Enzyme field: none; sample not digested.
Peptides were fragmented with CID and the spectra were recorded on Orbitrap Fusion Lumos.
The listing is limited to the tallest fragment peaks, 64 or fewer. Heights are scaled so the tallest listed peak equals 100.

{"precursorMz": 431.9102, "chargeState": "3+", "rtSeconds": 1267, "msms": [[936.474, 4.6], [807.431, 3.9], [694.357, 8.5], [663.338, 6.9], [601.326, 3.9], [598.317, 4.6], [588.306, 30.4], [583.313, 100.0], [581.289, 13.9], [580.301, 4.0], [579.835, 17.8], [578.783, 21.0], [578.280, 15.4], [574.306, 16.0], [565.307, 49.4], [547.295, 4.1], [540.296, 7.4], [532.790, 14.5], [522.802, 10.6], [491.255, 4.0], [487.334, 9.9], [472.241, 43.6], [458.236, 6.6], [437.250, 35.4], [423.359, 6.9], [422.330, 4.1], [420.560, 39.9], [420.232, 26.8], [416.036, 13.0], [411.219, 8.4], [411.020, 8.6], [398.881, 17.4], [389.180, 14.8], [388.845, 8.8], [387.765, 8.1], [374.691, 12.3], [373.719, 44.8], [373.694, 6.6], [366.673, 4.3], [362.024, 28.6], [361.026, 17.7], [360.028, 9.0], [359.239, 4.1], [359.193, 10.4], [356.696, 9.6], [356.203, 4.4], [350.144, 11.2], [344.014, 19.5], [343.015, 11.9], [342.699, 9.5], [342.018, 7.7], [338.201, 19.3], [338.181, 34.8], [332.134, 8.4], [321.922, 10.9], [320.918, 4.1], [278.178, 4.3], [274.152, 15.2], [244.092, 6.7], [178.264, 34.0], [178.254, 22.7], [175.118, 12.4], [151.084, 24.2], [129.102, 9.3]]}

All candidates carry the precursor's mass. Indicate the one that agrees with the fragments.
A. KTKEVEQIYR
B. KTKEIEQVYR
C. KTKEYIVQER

B, KTKEIEQVYR. The b and y ions that match come to 6 for A, 9 for B and 5 for C.

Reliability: 99%
Fragment assignments: 175.12: y1 | 338.18: y2 | 437.25: y3 | 565.31: y4 | 694.36: y5 | 807.43: y6 | 936.47: y7 | 532.79: y8++ | 583.31: y9++ | 547.30: y4-H2O | 574.31: y9-H2O++ | 356.20: b6-H2O++ | 356.70: b6-NH3++ | 359.19: int(TKE)